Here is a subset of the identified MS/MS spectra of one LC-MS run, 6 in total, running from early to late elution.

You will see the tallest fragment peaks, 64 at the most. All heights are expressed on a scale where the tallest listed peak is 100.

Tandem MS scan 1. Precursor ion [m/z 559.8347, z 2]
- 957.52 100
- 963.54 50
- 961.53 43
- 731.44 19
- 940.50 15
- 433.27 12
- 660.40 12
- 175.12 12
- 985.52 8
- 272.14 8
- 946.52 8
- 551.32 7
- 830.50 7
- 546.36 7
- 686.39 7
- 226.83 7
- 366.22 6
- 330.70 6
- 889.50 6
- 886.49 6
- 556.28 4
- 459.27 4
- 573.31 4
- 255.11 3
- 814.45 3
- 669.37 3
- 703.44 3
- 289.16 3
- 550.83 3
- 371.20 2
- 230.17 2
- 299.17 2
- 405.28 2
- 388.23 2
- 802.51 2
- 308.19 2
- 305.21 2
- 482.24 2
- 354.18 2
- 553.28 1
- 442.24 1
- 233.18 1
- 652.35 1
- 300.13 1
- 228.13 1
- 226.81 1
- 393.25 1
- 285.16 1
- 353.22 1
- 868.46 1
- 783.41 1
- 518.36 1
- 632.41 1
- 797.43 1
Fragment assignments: y1 +R at 175.12; y2 +N at 289.16; y3 +V at 388.23; y4 +A at 459.27; y5 +N at 573.31; y6 +L at 686.39; b1 +[TMTpro]-Q at 433.27; b2 +L at 546.36; b3 +N at 660.40; b4 +A at 731.44; b5 +V at 830.50; y2-NH3 at 272.14; y3-NH3 at 371.20; y4-NH3 at 442.24; y5-NH3 at 556.28; y6-NH3 at 669.37; a1 at 405.28; a2 at 518.36; a3 at 632.41; a4 at 703.44; a5 at 802.51; prec-H2O++ at 550.83; prec-NH3++ at 551.32; int(NAV) at 285.16; int(LNA) at 299.17; cleaved tag at 305.21
What it could be:
  [TMTpro]-QLNAVNR (very high)
Observed mass: 1117.655 Da

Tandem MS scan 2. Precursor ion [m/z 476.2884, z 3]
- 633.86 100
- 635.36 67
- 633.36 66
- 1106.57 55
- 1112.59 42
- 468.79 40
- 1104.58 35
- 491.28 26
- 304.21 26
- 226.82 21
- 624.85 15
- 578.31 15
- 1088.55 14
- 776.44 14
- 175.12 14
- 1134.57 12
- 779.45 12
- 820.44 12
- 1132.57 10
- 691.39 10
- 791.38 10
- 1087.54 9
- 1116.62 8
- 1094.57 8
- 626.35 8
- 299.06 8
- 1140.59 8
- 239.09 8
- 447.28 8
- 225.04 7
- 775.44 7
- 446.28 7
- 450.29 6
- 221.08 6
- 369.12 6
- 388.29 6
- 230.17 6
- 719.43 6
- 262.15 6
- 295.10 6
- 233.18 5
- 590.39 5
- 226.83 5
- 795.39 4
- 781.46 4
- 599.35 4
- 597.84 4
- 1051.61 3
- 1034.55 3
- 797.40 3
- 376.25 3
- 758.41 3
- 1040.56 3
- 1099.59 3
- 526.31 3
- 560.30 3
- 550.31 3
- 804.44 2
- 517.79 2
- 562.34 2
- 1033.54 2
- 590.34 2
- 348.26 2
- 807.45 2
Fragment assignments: y1 +R at 175.12; y2++ +K[TMTpro] at 304.21; y5++ +SLE at 468.79; y6 +D at 1051.61; y6++ at 526.31; b1 +[TMTpro]-A at 376.25; b2 +D at 491.28; b3 +S at 578.31; b4 +L at 691.39; b5 +E at 820.44; y2-NH3 at 590.39; y3-NH3 at 719.43; y6-NH3++ at 517.79; b3-H2O at 560.30; a1 at 348.26; a3 at 550.31
What it could be:
  [TMTpro]-ADSLEK[TMTpro]R (very high)
Observed mass: 1425.843 Da

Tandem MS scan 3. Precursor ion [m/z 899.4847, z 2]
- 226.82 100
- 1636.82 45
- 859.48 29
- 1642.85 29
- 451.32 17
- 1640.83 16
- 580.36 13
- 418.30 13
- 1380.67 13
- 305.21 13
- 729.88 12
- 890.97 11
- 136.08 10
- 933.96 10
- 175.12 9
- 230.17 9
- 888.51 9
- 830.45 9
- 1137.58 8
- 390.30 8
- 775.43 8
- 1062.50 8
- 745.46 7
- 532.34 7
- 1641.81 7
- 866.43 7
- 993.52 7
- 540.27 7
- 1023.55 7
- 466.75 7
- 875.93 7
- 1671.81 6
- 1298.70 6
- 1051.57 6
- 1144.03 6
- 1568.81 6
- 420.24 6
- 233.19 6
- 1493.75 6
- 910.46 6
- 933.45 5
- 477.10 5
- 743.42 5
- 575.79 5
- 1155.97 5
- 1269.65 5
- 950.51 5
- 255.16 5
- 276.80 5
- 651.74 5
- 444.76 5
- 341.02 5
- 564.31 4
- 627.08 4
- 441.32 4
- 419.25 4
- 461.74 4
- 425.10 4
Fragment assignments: y1 +R at 175.12; y8 at 910.46; y9 +L at 1023.55; y10 +N at 1137.58; y12 +NE at 1380.67; b1 +[TMTpro]-I at 418.30; b2 +N at 532.34; b4 +EN at 775.43; b5 +L at 888.51; b6 +Y at 1051.57; a1 at 390.30; prec-NH3++ at 890.97; immonium Y at 136.08; cleaved tag at 305.21
What it could be:
  [TMTpro]-INENLYASTALER (very high)
Observed mass: 1796.955 Da

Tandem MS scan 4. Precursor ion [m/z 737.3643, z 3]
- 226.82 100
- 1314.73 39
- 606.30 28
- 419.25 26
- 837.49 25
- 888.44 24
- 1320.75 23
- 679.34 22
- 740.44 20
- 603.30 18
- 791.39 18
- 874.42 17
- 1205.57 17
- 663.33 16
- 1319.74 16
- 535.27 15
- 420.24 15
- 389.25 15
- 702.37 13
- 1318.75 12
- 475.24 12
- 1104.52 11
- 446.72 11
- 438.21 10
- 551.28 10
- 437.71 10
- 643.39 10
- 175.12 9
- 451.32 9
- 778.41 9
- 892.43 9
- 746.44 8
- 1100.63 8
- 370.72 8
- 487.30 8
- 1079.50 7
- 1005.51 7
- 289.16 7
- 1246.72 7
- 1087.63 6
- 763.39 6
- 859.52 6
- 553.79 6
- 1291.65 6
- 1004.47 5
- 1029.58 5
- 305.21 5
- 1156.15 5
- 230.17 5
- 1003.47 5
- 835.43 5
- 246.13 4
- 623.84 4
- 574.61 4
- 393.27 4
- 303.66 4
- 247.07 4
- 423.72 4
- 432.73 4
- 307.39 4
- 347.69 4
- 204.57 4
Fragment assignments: y1 +R at 175.12; y2 +N at 289.16; y3 +W at 475.24; y4 +Q at 603.30; y5 +V at 702.37; y6 +W at 888.44; y7 +D at 1003.47; y8 +T at 1104.52; y9 +T at 1205.57; b1 +[TMTpro]-D at 420.24; b2 +D at 535.27; b3 +A at 606.30; b4 +G at 663.33; b5 +Q at 791.39; b6 +T at 892.43; b7 +L at 1005.51; b6-H2O at 874.42; a5 at 763.39; cleaved tag at 305.21; y7 isotope at 1004.47
What it could be:
  [TMTpro]-DDAGQTLTTDWVQWNR (very high)
Observed mass: 2209.071 Da
Likely also present: [TMTpro]-DMQVGDEVLFYHSNATPPGVAGIAR, 4+, precursor 737.88. Ions: y5 at 487.30; b2 at 551.28; y7 at 643.39; b3 at 679.34; y8 at 740.44; b4 at 778.41; b5 at 835.43; y9 at 837.49; b7 at 1079.50; b9 at 1291.65

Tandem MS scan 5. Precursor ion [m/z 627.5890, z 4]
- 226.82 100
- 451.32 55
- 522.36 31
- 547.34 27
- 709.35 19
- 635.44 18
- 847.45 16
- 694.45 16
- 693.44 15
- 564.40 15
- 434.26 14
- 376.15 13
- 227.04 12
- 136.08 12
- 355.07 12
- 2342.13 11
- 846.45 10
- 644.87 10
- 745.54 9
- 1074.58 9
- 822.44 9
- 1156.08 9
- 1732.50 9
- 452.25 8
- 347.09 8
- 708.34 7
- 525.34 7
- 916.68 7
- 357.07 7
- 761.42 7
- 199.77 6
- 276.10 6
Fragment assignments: y1 +K[TMTpro] at 451.32; y2 +A at 522.36; y3 +L at 635.44; b1 +[TMTpro]-M[Oxidation] at 452.25; b4 +ADA at 709.35; int(PDY) at 376.15; immonium Y at 136.08
What it could be:
  [TMTpro]-M[Oxidation]ADAIDAYQPDYVVLAK[TMTpro] (high)
Observed mass: 2506.327 Da

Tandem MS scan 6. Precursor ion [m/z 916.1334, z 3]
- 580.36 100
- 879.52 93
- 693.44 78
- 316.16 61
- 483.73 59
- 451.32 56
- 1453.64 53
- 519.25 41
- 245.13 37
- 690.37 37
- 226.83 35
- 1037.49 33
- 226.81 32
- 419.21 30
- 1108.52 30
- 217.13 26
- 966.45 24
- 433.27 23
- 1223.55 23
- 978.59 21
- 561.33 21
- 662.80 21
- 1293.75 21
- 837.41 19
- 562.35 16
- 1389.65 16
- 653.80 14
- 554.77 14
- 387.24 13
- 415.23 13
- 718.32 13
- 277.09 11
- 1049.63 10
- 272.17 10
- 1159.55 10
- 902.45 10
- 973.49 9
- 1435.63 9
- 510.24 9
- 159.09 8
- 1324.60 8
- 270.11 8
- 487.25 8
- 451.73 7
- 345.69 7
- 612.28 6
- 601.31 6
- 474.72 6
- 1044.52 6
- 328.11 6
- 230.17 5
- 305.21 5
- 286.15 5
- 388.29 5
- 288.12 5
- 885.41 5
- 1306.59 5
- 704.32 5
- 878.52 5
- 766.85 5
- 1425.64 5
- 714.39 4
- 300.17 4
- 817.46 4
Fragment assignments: y1 +K[TMTpro] at 451.32; y2 +E at 580.36; y3 +L at 693.44; y4 +W at 879.52; y5 +V at 978.59; y6 +A at 1049.63; y8 +PF at 1293.75; b1 +[TMTpro]-Q at 433.27; b2 +Q at 561.33; b3 +E at 690.37; b4 +M[Oxidation] at 837.41; b5 +E at 966.45; b6 +A at 1037.49; b7 +A at 1108.52; b8 +D at 1223.55; b9 +T at 1324.60; b10 +E at 1453.64; y2-H2O at 562.35; b5-CH4SO at 902.45; b6-CH4SO at 973.49; b7-CH4SO at 1044.52; b8-CH4SO at 1159.55; b9-H2O at 1306.59; b10-CH4SO at 1389.65; b10-H2O at 1435.63; a10 at 1425.64; int(PF-CO) at 217.13; int(PF) at 245.13; int(ADT-H2O) at 270.11; int(WL-CO) at 272.17; int(EM[Oxidation]) at 277.09; int(VW) at 286.15; int(ADT) at 288.12; int(WL) at 300.17; int(PFA) at 316.16; int(PFAV) at 415.23; int(PFAVW) at 601.31; int(PFAVWL) at 714.39; immonium W at 159.09; cleaved tag at 305.21
What it could be:
  [TMTpro]-QQEM[Oxidation]EAADTEPFAVWLEK[TMTpro] (very high)
Observed mass: 2745.378 Da

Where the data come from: Proteins were digested with trypsin. Acquisition was done on Orbitrap Fusion Lumos.